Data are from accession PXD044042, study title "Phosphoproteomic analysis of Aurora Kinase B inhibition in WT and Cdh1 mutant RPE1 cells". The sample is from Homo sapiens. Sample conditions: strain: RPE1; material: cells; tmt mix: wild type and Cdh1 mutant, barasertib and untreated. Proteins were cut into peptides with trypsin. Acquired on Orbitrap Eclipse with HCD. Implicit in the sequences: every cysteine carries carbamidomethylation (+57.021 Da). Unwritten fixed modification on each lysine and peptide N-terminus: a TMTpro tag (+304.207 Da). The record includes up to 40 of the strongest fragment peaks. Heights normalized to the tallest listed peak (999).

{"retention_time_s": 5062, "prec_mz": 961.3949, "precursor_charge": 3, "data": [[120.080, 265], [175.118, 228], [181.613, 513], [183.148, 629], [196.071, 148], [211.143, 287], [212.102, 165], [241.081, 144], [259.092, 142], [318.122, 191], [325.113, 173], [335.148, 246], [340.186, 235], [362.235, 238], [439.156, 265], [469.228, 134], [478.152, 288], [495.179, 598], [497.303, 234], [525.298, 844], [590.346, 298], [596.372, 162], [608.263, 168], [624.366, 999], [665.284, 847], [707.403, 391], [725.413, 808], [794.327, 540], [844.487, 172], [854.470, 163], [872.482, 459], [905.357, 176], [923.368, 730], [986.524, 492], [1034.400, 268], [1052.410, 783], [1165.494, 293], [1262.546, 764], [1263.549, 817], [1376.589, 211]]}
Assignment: GYVTFNS(ph)S(ph)GENPLEEEGLCCR
Match confidence: confident
Chemical formula: C108[13C]7H179N29[15N]2O47P2S2 | Theoretical neutral mass: 2881.1662 Da | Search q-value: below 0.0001 | From protein: Ankyrin repeat and SAM domain-containing protein 3 (ANKS3, Q6ZW76) | Residues the ladder does not order: S7-E10
Interpreted peaks:
120.080  F immonium
175.118  y1
183.148  PL-CO internal
211.143  PL internal
212.102  NP internal
241.081  EE-H2O internal
259.092  EE internal
318.122  y2-NH3
335.148  y2
340.186  PLE internal
362.235  b1
469.228  PLEE internal
478.152  y3-NH3
495.179  y3
497.303  a2
525.298  b2
596.372  a3
608.263  y4
624.366  b3
665.284  y5
707.403  b4-H2O
725.413  b4
794.327  y6
844.487  a5
854.470  b5-H2O
872.482  b5
905.357  y7-H2O
923.368  y7
986.524  b6
1034.400  y8-H2O
1052.410  y8
1165.494  y9
1262.546  y10
1263.549  y10 M+1
1376.589  y11